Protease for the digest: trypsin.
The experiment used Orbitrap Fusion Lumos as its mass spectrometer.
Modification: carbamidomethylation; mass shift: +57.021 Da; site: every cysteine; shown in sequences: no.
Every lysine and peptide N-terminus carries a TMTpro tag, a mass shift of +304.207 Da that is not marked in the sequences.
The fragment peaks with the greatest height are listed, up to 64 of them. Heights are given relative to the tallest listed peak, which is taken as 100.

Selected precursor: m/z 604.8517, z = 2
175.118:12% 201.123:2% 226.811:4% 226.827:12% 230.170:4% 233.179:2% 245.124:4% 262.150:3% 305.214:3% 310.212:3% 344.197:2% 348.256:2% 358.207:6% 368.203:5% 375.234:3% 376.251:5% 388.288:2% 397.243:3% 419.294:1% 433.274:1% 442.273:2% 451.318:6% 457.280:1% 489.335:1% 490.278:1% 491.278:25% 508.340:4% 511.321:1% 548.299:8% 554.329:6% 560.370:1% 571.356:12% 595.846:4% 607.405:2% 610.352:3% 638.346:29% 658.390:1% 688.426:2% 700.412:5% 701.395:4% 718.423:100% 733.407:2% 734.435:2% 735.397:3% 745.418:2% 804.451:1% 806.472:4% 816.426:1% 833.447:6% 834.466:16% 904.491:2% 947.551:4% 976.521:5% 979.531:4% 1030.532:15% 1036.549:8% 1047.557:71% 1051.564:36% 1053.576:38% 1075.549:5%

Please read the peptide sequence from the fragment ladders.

A neutral mass of 1207.689 Da follows from the precursor at m/z 604.8517 with charge 2+.

Starting from water plus a proton (19.018), the y series reads from the C-terminus:
y1 175.118: +156.100 = R
y2 262.150: +87.032 = S
y3 375.234: +113.084 = L/I
y5 571.356: +196.122 = tentatively P + V, order unknown
y6 718.423: +147.067 = F
y7 833.447: +115.024 = D
Final y -> MH+: 375.25 = A with the terminal +304.21

The b ladder begins at 1.007 (a proton) and is read from the N-terminus:
b1 376.251: +375.244 = A with the terminal +304.21
b2 491.278: +115.027 = D
b3 638.346: +147.068 = F
b4 735.397: +97.051 = P
b5 834.466: +99.069 = V
b6 947.551: +113.085 = L/I
Beyond the last b ion, up to the whole peptide (MH+, less water): 243.13 = tentatively R + S, order unknown

The matched sequence, ADFPVLSR, has a theoretical mass of 1207.689 Da. These steps cannot tell L from I.

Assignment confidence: high
Assignments: 175.12 (y(1)), 201.12 (int. LS), 245.12 (y(2)-NH3), 262.15 (y(2)), 305.21 (cleaved tag), 310.21 (int. PVL), 344.20 (int. FPV), 348.26 (a(1)), 358.21 (y(3)-NH3), 375.23 (y(3)), 376.25 (b(1)), 397.24 (int. PVLS), 457.28 (y(4)-NH3), 491.28 (b(2)), 554.33 (y(5)-NH3), 571.36 (y(5)), 595.85 (precursor-H2O++), 610.35 (a(3)), 638.35 (b(3)), 700.41 (y(6)-H2O), 701.40 (y(6)-NH3), 718.42 (y(6)), 735.40 (b(4)), 806.47 (a(5)), 816.43 (y(7)-NH3), 833.45 (y(7)), 834.47 (b(5)), 947.55 (b(6))